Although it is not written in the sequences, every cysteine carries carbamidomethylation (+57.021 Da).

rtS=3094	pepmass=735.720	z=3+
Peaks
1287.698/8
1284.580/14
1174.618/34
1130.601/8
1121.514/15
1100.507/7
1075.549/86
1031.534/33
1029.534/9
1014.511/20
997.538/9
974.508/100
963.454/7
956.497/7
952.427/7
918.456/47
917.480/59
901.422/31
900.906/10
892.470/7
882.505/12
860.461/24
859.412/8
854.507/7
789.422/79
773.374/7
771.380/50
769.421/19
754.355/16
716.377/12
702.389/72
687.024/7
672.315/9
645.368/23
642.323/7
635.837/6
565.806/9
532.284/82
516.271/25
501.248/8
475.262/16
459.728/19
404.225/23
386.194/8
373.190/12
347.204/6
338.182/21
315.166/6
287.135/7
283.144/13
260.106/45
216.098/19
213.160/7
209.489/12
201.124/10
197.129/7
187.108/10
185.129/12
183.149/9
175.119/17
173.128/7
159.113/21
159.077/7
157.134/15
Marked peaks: internal TG = 159.077; internal VT-CO = 173.128; y1 = 175.119; internal VT = 201.124; internal IV = 213.160; internal TGG = 216.098; b2 = 260.106; internal TGGA = 287.135; internal VTGG = 315.166; y3 = 347.204; b3 = 373.190; y4 = 404.225; y5 = 475.262; b4 = 501.248; y6 = 532.284; y15-NH3²⁺ = 635.837; y7 = 645.368; b6 = 672.315; y8 = 702.389; b7-NH3 = 754.355; b7 = 771.380; y9 = 789.422; y10 = 860.461; b8-NH3 = 901.422; y11 = 917.480; b8 = 918.456; y12-H2O = 956.497; y12 = 974.508; b9-NH3 = 1014.511; b9 = 1031.534; y13 = 1075.549; b10 = 1130.601; y14 = 1174.618; y15 = 1287.698
Candidate: MQIQGNVFIVTGGASGLGAGTAR
Certainty: 99%
Other possibilities: none found
Modifications: none
Theoretical neutral mass: 2204.1372 Da
Matched intensity: 74%
Cleavages seen: 19 of 22
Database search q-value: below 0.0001
Protein: 3-hydroxyacyl-CoA dehydrogenase (H16_A0602, Q0KE21)
Residues: 1-23
Taxon: Cupriavidus necator
Measured neutral mass: 2204.138 Da
Order not fixed by the main ion series: M1-Q2, G5-N6, T21-A22

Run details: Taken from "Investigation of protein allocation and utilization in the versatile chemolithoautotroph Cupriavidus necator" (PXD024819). The sample originates from Cupriavidus necator H16. The digesting enzyme was trypsin. Instrument: Q Exactive HF (fragmentation by HCD).